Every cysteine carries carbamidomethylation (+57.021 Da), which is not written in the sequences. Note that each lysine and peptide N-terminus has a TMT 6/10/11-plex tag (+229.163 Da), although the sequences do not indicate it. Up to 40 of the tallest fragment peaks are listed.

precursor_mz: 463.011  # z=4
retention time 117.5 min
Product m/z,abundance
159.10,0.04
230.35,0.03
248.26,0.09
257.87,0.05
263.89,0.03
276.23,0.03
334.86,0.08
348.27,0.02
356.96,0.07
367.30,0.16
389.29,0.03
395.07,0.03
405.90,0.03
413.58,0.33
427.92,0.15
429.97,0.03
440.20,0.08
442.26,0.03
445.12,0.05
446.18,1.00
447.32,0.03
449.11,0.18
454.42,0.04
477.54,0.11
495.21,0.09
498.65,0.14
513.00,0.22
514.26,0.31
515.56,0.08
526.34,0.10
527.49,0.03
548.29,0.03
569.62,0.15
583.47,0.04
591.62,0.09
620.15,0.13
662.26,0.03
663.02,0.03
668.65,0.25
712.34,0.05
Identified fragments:
ion	m/z
y2	276.23
y4	526.34
y4 2+	263.89
y5	712.34
y6 2+	413.58
y7 2+	449.11
y8 2+	498.65
y9 2+	591.62
y10 2+	620.15
y11 2+	668.65
y11 3+	446.18
y12 3+	495.21
b1	367.30
b2	514.26
b4 2+	334.86
b5 2+	427.92
b6 2+	477.54
b7 2+	513.00
b8 2+	569.62
a3	583.47
immonium W	159.10
y4 M+1	527.49
Candidate: HFPGWVALWLHTR
Est. probability: 99%
Lower-ranked matches: n/a
Modified residues: only the fixed ones
Elemental formula: C88[13C]4H130N23[15N]O17
Theoretical neutral mass: 1848.0150 Da
Bond coverage: 10 of 12
Source protein: DNA-binding protein REPIN1 (REPIN1, Q9BWE0)
Location: 65-77
Organism: Homo sapiens

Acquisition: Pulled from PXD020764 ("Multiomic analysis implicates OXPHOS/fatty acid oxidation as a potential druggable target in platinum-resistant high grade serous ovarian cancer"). Sample source (organism): Homo sapiens. Recorded for this sample: material: cells; health: high grade serous ovarian cancer; extract: acetyl-lysine peptide enrichment (acetylome); multiplexed conditions: cell line pairs (platinum-sensitive and resistant), carboplatin 8 h, 24 h or vehicle, plus bridge channel. The proteins were cleaved with trypsin. Spectra from Orbitrap Fusion, fragmentation method CID. MS2 resolution: low (0.5 m/z tolerance).